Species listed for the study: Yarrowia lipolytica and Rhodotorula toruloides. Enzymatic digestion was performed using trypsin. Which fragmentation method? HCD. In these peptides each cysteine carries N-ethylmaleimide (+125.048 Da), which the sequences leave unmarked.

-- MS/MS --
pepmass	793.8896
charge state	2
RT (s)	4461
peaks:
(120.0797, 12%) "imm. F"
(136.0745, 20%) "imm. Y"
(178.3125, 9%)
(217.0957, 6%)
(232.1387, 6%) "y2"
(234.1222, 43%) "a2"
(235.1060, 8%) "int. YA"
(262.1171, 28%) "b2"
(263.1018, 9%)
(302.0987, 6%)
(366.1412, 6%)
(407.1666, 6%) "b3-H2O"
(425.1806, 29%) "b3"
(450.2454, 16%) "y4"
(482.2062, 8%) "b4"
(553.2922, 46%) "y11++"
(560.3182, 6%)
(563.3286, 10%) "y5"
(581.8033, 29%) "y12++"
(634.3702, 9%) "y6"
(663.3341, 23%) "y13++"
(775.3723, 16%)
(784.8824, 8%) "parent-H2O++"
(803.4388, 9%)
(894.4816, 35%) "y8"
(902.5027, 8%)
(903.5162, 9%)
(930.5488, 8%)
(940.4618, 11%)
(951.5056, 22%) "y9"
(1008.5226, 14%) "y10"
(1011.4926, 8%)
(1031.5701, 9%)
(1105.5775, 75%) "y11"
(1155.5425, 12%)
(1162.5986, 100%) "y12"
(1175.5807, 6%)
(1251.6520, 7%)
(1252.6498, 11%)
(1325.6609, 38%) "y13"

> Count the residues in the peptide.
Its length is 15 residues.

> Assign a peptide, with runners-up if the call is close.
NFYGPGGPYAIFAGR
Conf.: 99%

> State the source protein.
Cytochrome b5 heme-binding domain-containing protein (AAT19DRAFT_12020, A0A2T0AF35, Rhodotorula toruloides), residues 115 to 129; the same sequence is also encoded elsewhere (other genes: 3).

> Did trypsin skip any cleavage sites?
There are none.